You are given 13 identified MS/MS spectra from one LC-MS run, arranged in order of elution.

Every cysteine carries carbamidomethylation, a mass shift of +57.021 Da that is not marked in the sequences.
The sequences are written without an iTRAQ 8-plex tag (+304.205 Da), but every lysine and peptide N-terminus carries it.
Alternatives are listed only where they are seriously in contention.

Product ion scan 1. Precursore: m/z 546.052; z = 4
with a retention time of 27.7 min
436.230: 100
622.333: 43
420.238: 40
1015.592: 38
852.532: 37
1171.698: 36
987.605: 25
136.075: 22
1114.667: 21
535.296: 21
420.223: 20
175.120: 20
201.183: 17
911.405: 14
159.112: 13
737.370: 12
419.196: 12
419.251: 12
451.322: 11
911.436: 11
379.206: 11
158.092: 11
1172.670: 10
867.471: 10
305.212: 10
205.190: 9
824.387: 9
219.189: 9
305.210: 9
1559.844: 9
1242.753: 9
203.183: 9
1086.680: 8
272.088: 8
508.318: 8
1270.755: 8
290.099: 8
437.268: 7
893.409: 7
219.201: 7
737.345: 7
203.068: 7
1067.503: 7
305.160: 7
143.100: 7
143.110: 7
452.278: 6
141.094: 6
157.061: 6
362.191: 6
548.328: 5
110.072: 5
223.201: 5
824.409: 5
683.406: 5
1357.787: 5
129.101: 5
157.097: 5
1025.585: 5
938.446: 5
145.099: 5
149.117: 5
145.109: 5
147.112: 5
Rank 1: DKYVGVSSDSVGGFR (prob. 99%)
Cleavages seen: 13 of 14 | Protein: ENTH domain-containing protein (CLINT1, A0ABI7WVI9) | Residues: 157-171 | Organism: Felis catus
Peaks accounted for:
m/z 129.10: int VG-CO
m/z 136.08: imm(Y)
m/z 157.10: int VG
m/z 158.09: y1-NH3
m/z 175.12: y1
m/z 272.09: int SSD-H2O
m/z 290.10: int SSD
m/z 305.16: y2-NH3
m/z 305.21: intact tag
m/z 379.21: y3
m/z 419.20: y4-NH3
m/z 420.24: b1
m/z 436.23: y4
m/z 535.30: y5
m/z 622.33: y6
m/z 737.37: y7
m/z 824.39: y8
m/z 852.53: b2
m/z 893.41: y9-H2O
m/z 911.44: y9
m/z 987.61: a3
m/z 1015.59: b3
m/z 1067.50: y11
m/z 1086.68: a4
m/z 1114.67: b4
m/z 1171.70: b5
m/z 1270.76: b6
m/z 1357.79: b7
m/z 1559.84: b9

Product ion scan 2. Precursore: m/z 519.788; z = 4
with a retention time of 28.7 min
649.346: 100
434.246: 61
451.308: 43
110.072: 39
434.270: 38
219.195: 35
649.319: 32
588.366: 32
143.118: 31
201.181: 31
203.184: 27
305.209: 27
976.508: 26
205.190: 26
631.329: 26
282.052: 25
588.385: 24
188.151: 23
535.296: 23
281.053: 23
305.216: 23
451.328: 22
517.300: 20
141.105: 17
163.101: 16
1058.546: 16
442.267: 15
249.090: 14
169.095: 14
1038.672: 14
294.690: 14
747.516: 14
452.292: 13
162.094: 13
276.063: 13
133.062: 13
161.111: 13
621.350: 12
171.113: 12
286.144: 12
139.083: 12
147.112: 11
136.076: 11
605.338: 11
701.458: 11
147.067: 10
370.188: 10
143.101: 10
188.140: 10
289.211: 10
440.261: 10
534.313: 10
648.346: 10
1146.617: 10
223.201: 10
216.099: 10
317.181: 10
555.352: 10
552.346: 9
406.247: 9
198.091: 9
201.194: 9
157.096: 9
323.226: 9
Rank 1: ETNPALGIDCLHK (prob. 99%)
Cleavages seen: 8 of 12 | Protein: T-complex protein 1 subunit epsilon (CCT5, A0ABI7YZ56) | Residues: 484-496 | Organism: Felis catus
Peaks accounted for:
m/z 110.07: imm(H)
m/z 294.69: y2^2
m/z 305.21: intact tag
m/z 434.25: b1
m/z 451.31: y1
m/z 517.30: b2-H2O
m/z 535.30: b2
m/z 588.39: y2
m/z 621.35: a3
m/z 631.33: b3-H2O
m/z 649.35: b3
m/z 701.46: y3
m/z 976.51: y5
m/z 1146.62: y7

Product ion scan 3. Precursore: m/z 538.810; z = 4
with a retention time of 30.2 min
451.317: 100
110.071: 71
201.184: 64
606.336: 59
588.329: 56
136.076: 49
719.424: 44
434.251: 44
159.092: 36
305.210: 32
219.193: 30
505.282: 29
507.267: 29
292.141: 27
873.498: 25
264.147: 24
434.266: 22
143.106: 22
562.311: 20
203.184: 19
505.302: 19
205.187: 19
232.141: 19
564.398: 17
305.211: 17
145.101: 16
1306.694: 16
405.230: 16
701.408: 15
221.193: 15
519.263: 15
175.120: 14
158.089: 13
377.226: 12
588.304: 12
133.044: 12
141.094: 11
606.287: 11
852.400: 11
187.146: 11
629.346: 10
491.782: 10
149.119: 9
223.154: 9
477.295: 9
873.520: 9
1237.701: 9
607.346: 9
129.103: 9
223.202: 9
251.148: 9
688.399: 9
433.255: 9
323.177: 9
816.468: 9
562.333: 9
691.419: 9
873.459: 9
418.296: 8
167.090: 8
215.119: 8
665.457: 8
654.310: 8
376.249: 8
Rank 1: EATIPGHLNSYTIK (prob. 99%)
Cleavages seen: 11 of 13 | Protein: Fibronectin (FN1, A0ABI7ZUC0) | Residues: 656-669 | Organism: Felis catus
Peaks accounted for:
m/z 110.07: imm(H)
m/z 136.08: imm(Y)
m/z 223.15: int HL-CO
m/z 251.15: int HL
m/z 292.14: int PGH
m/z 305.21: intact tag
m/z 434.25: b1
m/z 451.32: y1
m/z 477.30: a2
m/z 505.30: b2
m/z 562.33: b8^2
m/z 564.40: y2
m/z 588.33: b3-H2O
m/z 606.34: b3
m/z 665.46: y3
m/z 701.41: b4-H2O
m/z 719.42: b4
m/z 816.47: b5
m/z 873.50: b6
m/z 1237.70: b9
m/z 1306.69: b10-H2O

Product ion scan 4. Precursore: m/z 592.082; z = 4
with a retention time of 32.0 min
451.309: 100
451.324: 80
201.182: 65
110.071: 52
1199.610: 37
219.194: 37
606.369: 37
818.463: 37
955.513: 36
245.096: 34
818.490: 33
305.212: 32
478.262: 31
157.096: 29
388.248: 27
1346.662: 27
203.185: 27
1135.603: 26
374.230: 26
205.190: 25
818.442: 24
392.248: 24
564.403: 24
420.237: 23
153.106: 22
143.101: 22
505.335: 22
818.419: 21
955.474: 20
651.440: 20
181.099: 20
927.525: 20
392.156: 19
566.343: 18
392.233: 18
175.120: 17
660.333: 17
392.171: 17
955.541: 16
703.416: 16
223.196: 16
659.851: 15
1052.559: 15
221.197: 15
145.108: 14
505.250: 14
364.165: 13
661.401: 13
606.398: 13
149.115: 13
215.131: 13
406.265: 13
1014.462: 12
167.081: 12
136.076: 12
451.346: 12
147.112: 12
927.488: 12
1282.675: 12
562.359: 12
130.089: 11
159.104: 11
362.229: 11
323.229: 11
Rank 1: SITPDHPM(+15.99)FIASPSLK (prob. 99%)
Cleavages seen: 12 of 15
Peaks accounted for:
m/z 110.07: imm(H)
m/z 305.21: intact tag
m/z 392.25: b1
m/z 451.32: y1
m/z 478.26: b6^2
m/z 505.25: int PM(+15.99)FI
m/z 505.34: b2
m/z 564.40: y2
m/z 606.37: b3
m/z 651.44: y3
m/z 703.42: b4
m/z 818.46: b5
m/z 818.49: y5-NH3
m/z 927.53: a6
m/z 955.51: b6
m/z 1052.56: b7
m/z 1135.60: b8-CH4SO
m/z 1199.61: b8
m/z 1282.68: b9-CH4SO
m/z 1346.66: b9

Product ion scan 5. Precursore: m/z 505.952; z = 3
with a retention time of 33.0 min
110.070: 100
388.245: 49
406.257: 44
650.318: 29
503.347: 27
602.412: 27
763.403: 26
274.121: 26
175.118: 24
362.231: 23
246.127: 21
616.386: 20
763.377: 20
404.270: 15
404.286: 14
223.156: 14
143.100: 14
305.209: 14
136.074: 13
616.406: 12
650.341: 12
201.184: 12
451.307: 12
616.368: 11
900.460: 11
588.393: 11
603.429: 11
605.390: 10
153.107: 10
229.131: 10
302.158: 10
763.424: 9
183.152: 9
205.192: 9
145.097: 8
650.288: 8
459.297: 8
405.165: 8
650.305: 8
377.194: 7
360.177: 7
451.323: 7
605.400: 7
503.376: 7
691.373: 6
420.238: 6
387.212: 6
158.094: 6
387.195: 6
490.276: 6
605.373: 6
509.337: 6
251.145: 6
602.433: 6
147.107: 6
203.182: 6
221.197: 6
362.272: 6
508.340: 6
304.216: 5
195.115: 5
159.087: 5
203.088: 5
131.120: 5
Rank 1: TPLHLCIMAR (prob. 99%)
Cleavages seen: 6 of 9 | Protein: Ankyrin repeat and FYVE domain containing 1 (ANKFY1, A0ABI7XGR6) | Residues: 389-398 | Organism: Felis catus
Peaks accounted for:
m/z 110.07: imm(H)
m/z 158.09: y1-NH3
m/z 175.12: y1
m/z 229.13: y2-NH3
m/z 305.21: intact tag
m/z 377.19: y3
m/z 406.26: b1
m/z 490.28: y4
m/z 588.39: a3
m/z 616.39: b3
m/z 650.31: y5
m/z 900.46: y7

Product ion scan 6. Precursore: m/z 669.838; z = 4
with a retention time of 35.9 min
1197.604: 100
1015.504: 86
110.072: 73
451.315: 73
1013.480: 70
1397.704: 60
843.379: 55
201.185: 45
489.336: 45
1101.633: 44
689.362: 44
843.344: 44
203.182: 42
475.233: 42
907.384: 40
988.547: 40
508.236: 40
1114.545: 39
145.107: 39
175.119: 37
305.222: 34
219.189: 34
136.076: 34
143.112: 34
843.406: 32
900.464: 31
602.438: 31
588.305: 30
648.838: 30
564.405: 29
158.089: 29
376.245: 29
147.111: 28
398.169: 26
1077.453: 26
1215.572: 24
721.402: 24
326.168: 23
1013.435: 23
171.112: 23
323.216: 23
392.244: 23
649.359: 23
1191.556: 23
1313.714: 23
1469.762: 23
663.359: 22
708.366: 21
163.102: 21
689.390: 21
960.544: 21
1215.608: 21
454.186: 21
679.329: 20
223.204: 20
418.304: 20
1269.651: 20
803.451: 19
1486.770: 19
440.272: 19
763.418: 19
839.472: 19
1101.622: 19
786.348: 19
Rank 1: ALCNHDVTVTAIGIGDM(+15.99)FHER (prob. 99%)
Cleavages seen: 12 of 20 | Protein: VWFA domain-containing protein (COL6A2, A0ABI8AFK9) | Residues: 750-770 | Organism: Felis catus
Peaks accounted for:
m/z 110.07: imm(H)
m/z 175.12: y1
m/z 376.25: b1
m/z 454.19: y7^2
m/z 489.34: b2
m/z 648.84: b9-H2O^2
m/z 649.36: b3
m/z 708.37: b10^2
m/z 763.42: b4
m/z 786.35: y6-CH4SO
m/z 900.46: b5
m/z 907.38: y7
m/z 1013.48: y9-CH4SO
m/z 1015.50: b6
m/z 1114.55: b7
m/z 1197.60: b8-H2O
m/z 1215.61: b8
m/z 1397.70: b10-H2O
m/z 1469.76: b11-NH3
m/z 1486.77: b11

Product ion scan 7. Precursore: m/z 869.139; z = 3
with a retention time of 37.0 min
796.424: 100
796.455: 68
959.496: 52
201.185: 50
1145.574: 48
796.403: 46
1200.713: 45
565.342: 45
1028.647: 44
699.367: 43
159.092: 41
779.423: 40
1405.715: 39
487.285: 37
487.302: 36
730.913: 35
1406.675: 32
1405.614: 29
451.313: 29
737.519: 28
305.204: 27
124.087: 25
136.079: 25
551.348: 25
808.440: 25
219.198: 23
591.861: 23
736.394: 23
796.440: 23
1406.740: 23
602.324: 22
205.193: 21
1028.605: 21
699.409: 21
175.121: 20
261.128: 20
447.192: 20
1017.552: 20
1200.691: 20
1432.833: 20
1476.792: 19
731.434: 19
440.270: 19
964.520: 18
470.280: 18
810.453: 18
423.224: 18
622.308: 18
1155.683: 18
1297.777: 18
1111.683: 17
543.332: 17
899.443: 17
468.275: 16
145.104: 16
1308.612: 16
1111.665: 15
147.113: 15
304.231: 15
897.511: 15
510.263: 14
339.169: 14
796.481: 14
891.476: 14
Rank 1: KYQTAPYWYPPDLQAR (prob. 99%)
Cleavages seen: 12 of 15 | Protein: glutathione transferase (LOC101092550, A0ABI7XWY5) | Residues: 77-92 | Organism: Felis catus
Peaks accounted for:
m/z 159.09: imm(W)
m/z 175.12: y1
m/z 423.22: int PPDL
m/z 470.28: y4-NH3
m/z 487.30: y4
m/z 565.34: b4^2
m/z 591.86: b5-H2O^2
m/z 602.32: y5
m/z 699.37: y6
m/z 730.91: b7^2
m/z 737.52: b1
m/z 796.42: y7
m/z 959.50: y8
m/z 1028.65: b3
m/z 1111.67: b4-H2O
m/z 1145.57: y9
m/z 1200.71: b5
m/z 1297.78: b6
m/z 1308.61: y10
m/z 1405.72: y11

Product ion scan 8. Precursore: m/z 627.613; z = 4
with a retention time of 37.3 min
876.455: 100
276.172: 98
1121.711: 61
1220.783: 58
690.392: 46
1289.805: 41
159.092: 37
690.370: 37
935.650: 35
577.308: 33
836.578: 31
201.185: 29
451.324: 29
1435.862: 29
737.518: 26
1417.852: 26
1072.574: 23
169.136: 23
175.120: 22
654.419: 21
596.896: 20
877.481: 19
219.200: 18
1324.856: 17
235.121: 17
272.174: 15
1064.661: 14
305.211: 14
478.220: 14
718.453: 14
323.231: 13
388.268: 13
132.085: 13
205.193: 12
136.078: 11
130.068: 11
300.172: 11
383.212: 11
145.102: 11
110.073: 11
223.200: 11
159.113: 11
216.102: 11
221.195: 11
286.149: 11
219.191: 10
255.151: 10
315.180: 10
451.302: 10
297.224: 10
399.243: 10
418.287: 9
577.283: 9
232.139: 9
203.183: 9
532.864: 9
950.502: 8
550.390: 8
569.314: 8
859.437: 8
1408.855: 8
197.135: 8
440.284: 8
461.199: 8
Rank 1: KVVEGVSQPVWLVSDTR (prob. 99%)
Cleavages seen: 13 of 16 | Protein: Phosphomevalonate kinase (PMVK, A0ABI7YYI8) | Residues: 111-127 | Organism: Felis catus
Peaks accounted for:
m/z 159.09: imm(W)
m/z 175.12: y1
m/z 272.17: int WL-CO
m/z 276.17: y2
m/z 300.17: int WL
m/z 305.21: intact tag
m/z 461.20: y4-NH3
m/z 478.22: y4
m/z 577.28: y5
m/z 654.42: b7^2
m/z 690.37: y6
m/z 718.45: b8^2
m/z 737.52: b1
m/z 836.58: b2
m/z 859.44: y7-NH3
m/z 876.46: y7
m/z 935.65: b3
m/z 1072.57: y9
m/z 1121.71: b5
m/z 1220.78: b6
m/z 1289.81: b7-H2O
m/z 1417.85: b8-H2O
m/z 1435.86: b8

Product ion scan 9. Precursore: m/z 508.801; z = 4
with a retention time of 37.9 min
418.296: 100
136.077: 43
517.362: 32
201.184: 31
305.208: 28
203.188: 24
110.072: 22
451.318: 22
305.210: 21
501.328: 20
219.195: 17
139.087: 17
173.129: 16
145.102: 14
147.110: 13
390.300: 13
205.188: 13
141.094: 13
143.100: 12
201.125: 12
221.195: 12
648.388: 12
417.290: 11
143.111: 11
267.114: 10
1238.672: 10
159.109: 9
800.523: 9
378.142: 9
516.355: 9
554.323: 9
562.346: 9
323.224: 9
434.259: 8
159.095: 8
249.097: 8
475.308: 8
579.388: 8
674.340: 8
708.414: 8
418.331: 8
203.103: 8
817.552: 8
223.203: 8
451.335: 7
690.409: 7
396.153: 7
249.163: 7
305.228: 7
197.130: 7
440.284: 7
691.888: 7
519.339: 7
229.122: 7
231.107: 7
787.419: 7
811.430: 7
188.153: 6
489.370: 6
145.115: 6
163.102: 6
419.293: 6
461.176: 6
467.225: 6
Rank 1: IVITVVEEHEQK (prob. 90%)
Cleavages seen: 5 of 11 | Protein: Plectin (PYGM, A0ABI7VTX6) | Residues: 3344-3355 | Organism: Felis catus
Peaks accounted for:
m/z 110.07: imm(H)
m/z 305.21: intact tag
m/z 378.14: int EEH-H2O
m/z 390.30: a1
m/z 396.15: int EEH
m/z 418.30: b1
m/z 451.32: y1
m/z 489.37: a2
m/z 517.36: b2
m/z 562.35: y2-NH3
m/z 579.39: y2
m/z 690.41: y3-H2O
m/z 708.41: y3

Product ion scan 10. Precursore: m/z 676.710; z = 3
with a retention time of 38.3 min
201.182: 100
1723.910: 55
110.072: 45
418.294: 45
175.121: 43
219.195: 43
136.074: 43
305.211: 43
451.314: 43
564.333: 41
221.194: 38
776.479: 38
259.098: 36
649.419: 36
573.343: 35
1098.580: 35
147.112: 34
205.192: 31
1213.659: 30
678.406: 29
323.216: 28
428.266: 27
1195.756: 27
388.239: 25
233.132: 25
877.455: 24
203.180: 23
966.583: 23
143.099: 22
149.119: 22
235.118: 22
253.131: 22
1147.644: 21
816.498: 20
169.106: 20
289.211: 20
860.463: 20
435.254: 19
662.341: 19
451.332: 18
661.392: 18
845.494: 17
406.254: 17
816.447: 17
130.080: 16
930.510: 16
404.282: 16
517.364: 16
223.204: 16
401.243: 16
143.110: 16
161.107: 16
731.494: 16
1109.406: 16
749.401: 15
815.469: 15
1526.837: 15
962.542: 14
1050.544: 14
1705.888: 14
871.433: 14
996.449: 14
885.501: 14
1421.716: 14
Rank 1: TMKEDLEAVVER (prob. 90%)
Cleavages seen: 6 of 11 | Protein: TNF alpha induced protein 2 (TNFAIP2, A0ABI7X1I2) | Residues: 313-324 | Organism: Felis catus
Peaks accounted for:
m/z 175.12: y1
m/z 406.25: b1
m/z 573.34: y5
m/z 815.47: y7
m/z 930.51: y8
m/z 1213.66: b5
m/z 1526.84: b8

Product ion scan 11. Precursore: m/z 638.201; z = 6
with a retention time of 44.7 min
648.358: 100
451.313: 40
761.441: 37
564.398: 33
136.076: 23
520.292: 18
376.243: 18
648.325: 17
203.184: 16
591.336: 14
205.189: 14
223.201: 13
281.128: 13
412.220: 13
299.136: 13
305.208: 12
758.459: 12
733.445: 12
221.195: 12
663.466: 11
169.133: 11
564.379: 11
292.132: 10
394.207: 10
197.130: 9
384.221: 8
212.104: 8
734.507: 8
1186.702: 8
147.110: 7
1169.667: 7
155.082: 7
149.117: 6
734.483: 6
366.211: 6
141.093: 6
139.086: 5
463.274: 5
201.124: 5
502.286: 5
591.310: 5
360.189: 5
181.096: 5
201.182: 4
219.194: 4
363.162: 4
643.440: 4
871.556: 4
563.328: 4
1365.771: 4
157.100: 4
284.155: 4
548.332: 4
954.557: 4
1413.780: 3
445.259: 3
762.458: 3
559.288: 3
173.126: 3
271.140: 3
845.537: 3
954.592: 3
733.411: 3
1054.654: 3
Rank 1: ASGAGLPGGSLPIKDLTVDSASPVYQAVIK (prob. 90%)
Cleavages seen: 9 of 29 | Protein: LIM domain binding 3 (LDB3, A0ABI7WM62) | Residues: 222-251 | Organism: Felis catus
Peaks accounted for:
m/z 136.08: imm(Y)
m/z 155.08: int PG
m/z 299.14: int PGGS
m/z 360.19: int PVY
m/z 363.16: int YQA
m/z 376.24: b1
m/z 451.31: y1
m/z 463.27: b2
m/z 502.29: b3-H2O
m/z 548.33: int KD
m/z 559.29: int PVYQA
m/z 564.40: y2
m/z 591.34: b4
m/z 643.44: int PIK
m/z 648.36: b5
m/z 663.47: y3
m/z 733.45: a6
m/z 734.51: y4
m/z 761.44: b6
m/z 762.46: int KDLT
m/z 845.54: y5-NH3

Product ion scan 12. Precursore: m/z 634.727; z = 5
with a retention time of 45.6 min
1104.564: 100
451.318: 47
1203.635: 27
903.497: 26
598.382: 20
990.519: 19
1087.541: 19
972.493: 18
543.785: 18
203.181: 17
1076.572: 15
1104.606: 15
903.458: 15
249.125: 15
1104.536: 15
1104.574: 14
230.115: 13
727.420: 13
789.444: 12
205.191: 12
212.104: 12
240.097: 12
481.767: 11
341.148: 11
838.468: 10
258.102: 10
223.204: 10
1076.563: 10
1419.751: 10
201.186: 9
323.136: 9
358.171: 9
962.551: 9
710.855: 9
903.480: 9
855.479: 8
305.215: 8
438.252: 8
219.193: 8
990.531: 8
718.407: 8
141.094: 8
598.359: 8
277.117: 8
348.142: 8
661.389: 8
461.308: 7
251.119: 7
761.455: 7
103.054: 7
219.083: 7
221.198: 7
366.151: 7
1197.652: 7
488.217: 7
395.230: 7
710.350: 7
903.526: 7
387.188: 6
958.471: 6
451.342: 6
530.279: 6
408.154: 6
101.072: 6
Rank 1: RAEGANSNVFSMFEQTQIQEFK (prob. 99%)
Cleavages seen: 13 of 21
Peaks accounted for:
m/z 358.17: int QTQ
m/z 395.23: b5^2
m/z 408.15: int MFE
m/z 451.32: y1
m/z 461.31: b1
m/z 543.79: b8-H2O^2
m/z 598.38: y2
m/z 661.39: b3
m/z 710.35: b11-H2O^2
m/z 710.86: b11-NH3^2
m/z 718.41: b4
m/z 727.42: y3
m/z 761.46: a5
m/z 789.44: b5
m/z 838.47: y4-NH3
m/z 855.48: y4
m/z 903.50: b6
m/z 972.49: b7-H2O
m/z 990.53: b7
m/z 1076.57: a8
m/z 1087.54: b8-NH3
m/z 1104.57: b8
m/z 1197.65: y7
m/z 1203.64: b9
m/z 1419.75: b11-H2O

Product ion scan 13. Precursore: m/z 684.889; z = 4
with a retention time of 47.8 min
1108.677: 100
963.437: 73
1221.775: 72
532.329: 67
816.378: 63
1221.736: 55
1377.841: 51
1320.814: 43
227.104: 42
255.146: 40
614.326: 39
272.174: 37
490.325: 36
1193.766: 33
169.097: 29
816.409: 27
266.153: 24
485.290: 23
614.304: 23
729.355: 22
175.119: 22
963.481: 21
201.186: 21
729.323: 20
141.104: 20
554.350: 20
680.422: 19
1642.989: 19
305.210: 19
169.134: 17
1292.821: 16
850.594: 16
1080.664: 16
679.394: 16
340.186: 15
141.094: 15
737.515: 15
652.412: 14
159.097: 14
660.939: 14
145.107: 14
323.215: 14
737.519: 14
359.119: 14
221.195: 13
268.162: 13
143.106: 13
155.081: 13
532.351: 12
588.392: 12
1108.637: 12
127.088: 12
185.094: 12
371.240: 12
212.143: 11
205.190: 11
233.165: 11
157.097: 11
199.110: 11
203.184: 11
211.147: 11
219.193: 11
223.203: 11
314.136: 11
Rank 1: KLEELVGPVSLFSDENVPR (prob. 99%)
Cleavages seen: 15 of 18 | Protein: MYB binding protein 1a (MYBBP1A, A0ABI8AC58) | Residues: 231-249 | Organism: Felis catus
Peaks accounted for:
m/z 155.08: int GP
m/z 157.10: int VG
m/z 175.12: y1
m/z 255.15: y2-NH3
m/z 272.17: y2
m/z 305.21: intact tag
m/z 359.12: int DEN
m/z 371.24: y3
m/z 485.29: y4
m/z 490.33: b3^2
m/z 614.33: y5
m/z 652.41: b6-NH3^2
m/z 680.42: b7-H2O^2
m/z 729.36: y6
m/z 737.52: b1
m/z 816.38: y7
m/z 850.59: b2
m/z 963.44: y8
m/z 1108.68: b4
m/z 1193.77: a5
m/z 1221.78: b5
m/z 1320.81: b6
m/z 1377.84: b7
m/z 1642.99: b10-H2O

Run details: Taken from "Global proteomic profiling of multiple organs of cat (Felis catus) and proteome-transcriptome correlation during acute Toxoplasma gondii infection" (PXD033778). The biological source of the sample is Felis catus. Experimental condition: time: 7 days post-infection. The protein sample was treated with trypsin for digestion. Mass spectrometer used: TripleTOF 5600.